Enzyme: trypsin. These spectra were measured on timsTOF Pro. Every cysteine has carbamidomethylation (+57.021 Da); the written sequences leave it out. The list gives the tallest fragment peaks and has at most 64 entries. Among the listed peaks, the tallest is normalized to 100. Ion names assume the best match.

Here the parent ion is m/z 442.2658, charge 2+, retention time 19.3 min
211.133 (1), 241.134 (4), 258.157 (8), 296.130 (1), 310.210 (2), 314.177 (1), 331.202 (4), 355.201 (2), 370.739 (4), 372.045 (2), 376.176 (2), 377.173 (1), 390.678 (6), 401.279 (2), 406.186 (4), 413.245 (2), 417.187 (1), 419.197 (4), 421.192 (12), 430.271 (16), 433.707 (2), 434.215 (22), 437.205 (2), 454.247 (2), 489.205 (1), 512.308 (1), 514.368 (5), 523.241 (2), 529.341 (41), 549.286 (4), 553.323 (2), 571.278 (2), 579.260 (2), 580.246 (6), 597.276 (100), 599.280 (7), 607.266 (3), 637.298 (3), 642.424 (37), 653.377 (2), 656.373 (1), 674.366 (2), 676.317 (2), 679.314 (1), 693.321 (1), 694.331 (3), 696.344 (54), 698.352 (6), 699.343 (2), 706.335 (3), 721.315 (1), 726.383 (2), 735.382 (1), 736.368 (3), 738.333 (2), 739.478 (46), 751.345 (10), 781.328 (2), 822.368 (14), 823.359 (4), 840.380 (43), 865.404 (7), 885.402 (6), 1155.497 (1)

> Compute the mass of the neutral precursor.
It is 882.517 Da, since (m/z − 1.00728) × 2 gives that value.

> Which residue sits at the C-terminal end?
Arginine, i.e. R.

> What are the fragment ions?
internal-PLV at 310.210, y3-NH3 at 314.177, y3 at 331.202, b4 at 355.201, y4-NH3 at 413.245, y4 at 430.271, y5-NH3 at 512.308, y5 at 529.341, b6 at 553.323, y6 at 642.424, y7 at 739.478

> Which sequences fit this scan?
1. GSPLVVGVR, 99%

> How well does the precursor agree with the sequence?
Calculation gives m/z 442.2716, hence an error of -13.2 ppm.

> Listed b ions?
b4 and b6.